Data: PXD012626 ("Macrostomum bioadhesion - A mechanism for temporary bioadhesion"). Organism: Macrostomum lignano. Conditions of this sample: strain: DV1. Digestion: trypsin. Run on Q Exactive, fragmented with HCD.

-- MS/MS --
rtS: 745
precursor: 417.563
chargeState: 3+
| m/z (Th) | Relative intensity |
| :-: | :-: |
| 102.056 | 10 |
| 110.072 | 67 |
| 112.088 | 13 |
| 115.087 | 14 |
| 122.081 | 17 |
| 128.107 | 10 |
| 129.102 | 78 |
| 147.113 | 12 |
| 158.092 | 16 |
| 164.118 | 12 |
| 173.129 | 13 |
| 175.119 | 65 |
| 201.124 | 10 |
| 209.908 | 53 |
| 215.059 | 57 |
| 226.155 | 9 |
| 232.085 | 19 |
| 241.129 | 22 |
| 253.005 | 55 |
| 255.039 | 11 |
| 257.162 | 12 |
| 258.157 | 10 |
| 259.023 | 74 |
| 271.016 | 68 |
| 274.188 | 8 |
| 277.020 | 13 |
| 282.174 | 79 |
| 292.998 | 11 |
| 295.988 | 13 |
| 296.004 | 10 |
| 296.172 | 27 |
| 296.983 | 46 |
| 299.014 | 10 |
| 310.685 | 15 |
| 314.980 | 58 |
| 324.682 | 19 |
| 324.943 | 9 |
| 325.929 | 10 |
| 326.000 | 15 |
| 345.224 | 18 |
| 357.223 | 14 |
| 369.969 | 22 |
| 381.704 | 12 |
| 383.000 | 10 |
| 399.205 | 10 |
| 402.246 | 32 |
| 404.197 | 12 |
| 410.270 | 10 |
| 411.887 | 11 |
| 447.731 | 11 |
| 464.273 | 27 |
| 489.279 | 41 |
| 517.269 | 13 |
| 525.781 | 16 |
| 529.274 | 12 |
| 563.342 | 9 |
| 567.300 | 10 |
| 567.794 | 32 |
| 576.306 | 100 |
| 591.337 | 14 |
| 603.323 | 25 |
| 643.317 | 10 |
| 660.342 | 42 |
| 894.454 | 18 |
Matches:
* VTRPHGNSGAVR - confident
Formula: C51H87N21O16 | Share of listed intensity explained: 44% | Backbone bonds with an ion: 11 of 11 | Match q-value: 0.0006 | Precursor neutral mass: 1249.667 Da
Assignments:
* 576.31 = y11^2
* 110.07 = imm H
* 175.12 = y1
* 660.34 = y7
* 489.28 = y5
* 567.79 = y11-17^2
* 402.25 = y4
* 296.17 = b5^2
* 603.32 = y6
* 324.68 = b6^2
* 894.45 = y9
* 345.22 = y3
* 525.78 = y10^2
* 158.09 = y1-17
* 357.22 = b3
* 591.34 = b5
* 112.09 = imm R-17
* 173.13 = a2
* 517.27 = y10-17^2
* 257.16 = y2-17
* 381.70 = b7^2
* 447.73 = y9^2
* 411.89 = p-17^3
* 567.30 = y11-18^2
* 399.21 = y8^2
* 201.12 = b2
* 643.32 = y7-17
* 258.16 = internal-TR
* 563.34 = a5
* 274.19 = y2